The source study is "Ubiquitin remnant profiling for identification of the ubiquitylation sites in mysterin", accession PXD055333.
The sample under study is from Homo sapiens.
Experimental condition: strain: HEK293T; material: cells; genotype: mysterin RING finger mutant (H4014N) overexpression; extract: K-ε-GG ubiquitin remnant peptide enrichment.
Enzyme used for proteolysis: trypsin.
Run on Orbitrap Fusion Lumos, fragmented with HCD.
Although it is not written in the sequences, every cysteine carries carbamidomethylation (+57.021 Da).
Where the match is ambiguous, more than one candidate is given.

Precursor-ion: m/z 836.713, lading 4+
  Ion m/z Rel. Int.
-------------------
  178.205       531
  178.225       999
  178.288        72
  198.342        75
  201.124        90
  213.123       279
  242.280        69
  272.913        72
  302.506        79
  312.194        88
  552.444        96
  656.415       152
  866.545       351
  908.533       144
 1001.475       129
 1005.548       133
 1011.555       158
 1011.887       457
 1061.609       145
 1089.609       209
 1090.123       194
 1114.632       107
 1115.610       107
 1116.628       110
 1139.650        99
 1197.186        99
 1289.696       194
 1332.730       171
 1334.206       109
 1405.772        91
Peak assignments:
213.123 b2
312.194 b3
908.533 y14²⁺
1011.555 y27³⁺
1011.887 y27³⁺ iso1
1089.609 y18²⁺
1332.730 y23²⁺
Ranked matches:
1. (+42.01)-AVVPASLSGQDVGSFAYLTIK(+114.04)DRIPQILTK | 45%
2. (+42.01)-AVVPASLSGQDVGSFAYLTIKDRIPQILTK(+114.04) | 15%
Measured neutral mass: 3342.823 Da